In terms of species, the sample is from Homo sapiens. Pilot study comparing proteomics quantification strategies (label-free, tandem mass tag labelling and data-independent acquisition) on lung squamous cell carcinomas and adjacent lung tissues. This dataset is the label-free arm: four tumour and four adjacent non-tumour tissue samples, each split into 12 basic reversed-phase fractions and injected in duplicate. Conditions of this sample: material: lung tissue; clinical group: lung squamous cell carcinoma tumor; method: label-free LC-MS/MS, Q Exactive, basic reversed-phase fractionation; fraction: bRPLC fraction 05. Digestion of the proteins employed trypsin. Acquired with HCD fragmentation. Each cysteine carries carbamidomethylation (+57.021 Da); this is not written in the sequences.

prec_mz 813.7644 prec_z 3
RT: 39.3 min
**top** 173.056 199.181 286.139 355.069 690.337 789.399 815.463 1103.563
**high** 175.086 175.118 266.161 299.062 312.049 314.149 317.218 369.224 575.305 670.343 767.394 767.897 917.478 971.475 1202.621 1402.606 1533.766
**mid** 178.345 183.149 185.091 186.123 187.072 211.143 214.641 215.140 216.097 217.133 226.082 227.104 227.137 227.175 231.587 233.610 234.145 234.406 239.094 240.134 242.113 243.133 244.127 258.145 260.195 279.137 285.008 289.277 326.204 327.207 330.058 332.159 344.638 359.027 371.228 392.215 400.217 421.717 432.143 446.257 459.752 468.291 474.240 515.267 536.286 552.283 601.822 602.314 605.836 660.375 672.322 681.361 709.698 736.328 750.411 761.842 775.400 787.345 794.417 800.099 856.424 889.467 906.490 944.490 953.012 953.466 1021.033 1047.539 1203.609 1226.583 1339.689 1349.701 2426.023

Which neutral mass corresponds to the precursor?
Result 2438.271 Da; calc: (m/z − 1.00728) × 3.

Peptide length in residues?
The peptide has 21 residues.

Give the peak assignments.
173.056	b1
258.145	a2
260.195	y2
286.139	b2
314.149	internal PSF-18
317.218	y3
332.159	internal PSF
371.228	a3
446.257	y4
515.267	y9-17^2+
536.286	b4
552.283	y10^2+
575.305	y5
601.822	y11^2+
672.322	y6-18
690.337	y6
767.394	y14^2+
767.897	y14^2+ 13C
775.400	b6-18
789.399	y7
889.467	b7-17
906.490	b7
917.478	y8
1021.033	y18^2+
1103.563	y10
1202.621	y11
1349.701	y12
1533.766	y14

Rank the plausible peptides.
- [Carbamyl]-ELLHKELPSFVGEKVDEEGLK | 0.99

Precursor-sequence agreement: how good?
+0.8 ppm, based on a calculated m/z of 813.7637.

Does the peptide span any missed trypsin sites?
2 found, after K5 and K14.

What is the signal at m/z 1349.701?
m/z 1349.701 represents y12, namely the last 12 residues (FVGEKVDEEGLK), charge 1+.

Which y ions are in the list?
y2, y3, y4, y5, y6, y7, y8, y10, y11, y12, y14 and y18.